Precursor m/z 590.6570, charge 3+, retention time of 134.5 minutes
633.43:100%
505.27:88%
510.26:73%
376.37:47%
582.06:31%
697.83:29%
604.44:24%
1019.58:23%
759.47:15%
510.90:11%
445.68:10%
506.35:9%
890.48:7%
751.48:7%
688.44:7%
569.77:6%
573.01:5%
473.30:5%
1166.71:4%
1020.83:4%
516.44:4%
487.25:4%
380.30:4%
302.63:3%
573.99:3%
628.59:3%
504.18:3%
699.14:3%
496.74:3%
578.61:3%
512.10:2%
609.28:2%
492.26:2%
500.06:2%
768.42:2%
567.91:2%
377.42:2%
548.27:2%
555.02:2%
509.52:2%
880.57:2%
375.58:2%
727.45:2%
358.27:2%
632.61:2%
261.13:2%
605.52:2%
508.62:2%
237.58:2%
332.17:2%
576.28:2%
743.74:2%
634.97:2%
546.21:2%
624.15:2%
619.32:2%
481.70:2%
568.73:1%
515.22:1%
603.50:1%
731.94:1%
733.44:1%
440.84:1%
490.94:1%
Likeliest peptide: (tmt)-DFPVAMEFVEK(tmt) [confident, 99%]
Mods: a TMT 6/10/11-plex tag on the N-terminus and a TMT 6/10/11-plex tag on K11
Formula: C77[13C]8H130N14[15N]2O22S
Protein: Clathrin heavy chain (PAPYR_10260, A0ABQ8U846)
Location: 251-261
Protein's organism: Paratrimastix pyriformis
Measured neutral mass: 1768.949 Da
Order taken from the database: D1-F2, P3-V4
Identified fragments:
| m/z | ion |
|---|---|
| 358.27 | y1-H2O |
| 376.37 | y1 |
| 377.42 | y1 13C |
| 380.30 | b5^2 |
| 445.68 | b6^2 |
| 487.25 | y2-H2O |
| 492.26 | b2 |
| 505.27 | y2 |
| 510.26 | b7^2 |
| 604.44 | y3 |
| 605.52 | y3 13C |
| 633.43 | b9^2 |
| 688.44 | b4 |
| 697.83 | b10^2 |
| 751.48 | y4 |
| 759.47 | b5 |
| 880.57 | y5 |
| 890.48 | b6 |
| 1019.58 | b7 |
| 1166.71 | b8 |

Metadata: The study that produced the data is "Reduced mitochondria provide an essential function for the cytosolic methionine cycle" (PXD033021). Sample organism: Paratrimastix pyriformis. Experimental condition: material: cells; tmt channels: differential centrifugation subcellular fractions (LOPIT). Proteins were digested with trypsin. Run on Orbitrap Fusion, fragmented with CID. Fragment m/z values are accurate only to about 0.5.